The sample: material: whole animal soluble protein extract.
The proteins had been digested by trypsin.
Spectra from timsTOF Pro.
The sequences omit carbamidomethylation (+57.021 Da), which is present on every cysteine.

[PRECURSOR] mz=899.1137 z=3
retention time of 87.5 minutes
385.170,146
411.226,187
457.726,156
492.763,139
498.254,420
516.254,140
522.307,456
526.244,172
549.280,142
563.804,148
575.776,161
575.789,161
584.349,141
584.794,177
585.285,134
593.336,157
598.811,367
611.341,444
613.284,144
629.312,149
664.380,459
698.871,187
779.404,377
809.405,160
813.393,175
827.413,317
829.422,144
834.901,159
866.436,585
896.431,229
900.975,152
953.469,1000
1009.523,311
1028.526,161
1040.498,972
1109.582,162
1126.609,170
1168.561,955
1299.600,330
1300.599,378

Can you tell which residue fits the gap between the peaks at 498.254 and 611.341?
The residue mass of leucine or isoleucine (L/I) is 113.084, which matches the gap of 113.087.

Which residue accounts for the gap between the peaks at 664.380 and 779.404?
The gap amounts to 115.024; the matching residue is aspartate (D) at residue mass 115.027.

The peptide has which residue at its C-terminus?
R, that is, arginine.

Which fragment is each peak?
internal SPEA (385.170) | internal PEAI (411.226) | b5 (498.254) | y4 (522.307) | y11-H2O(2+) (575.776) | y11(2+) (584.794) | y5 (593.336) | b6 (611.341) | internal PEAIDS (613.284) | y6 (664.380) | y7 (779.404) | b8 (813.393) | y16(2+) (834.901) | y8 (866.436) | b9-H2O (896.431) | y9 (953.469) | b10-H2O (1009.523) | y10 (1040.498) | b11 (1126.609) | y11 (1168.561) | y12 (1299.600) | y12 isotope (1300.599)

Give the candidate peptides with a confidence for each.
1. LSPEAIDSTIVGNVMQSSSDAAYIAR, probability 99%

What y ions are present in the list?
y4, y5, y6, y7, y8, y9, y10, y11, y12 and y16.

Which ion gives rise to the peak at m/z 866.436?
The signal at m/z 866.436 corresponds to y8, namely the last 8 residues (SDAAYIAR), charge 1+.

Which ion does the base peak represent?
Identity of m/z 953.469: y9 - the last 9 residues (SSDAAYIAR), charge 1+.

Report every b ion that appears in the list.
b5, b6, b8 and b11.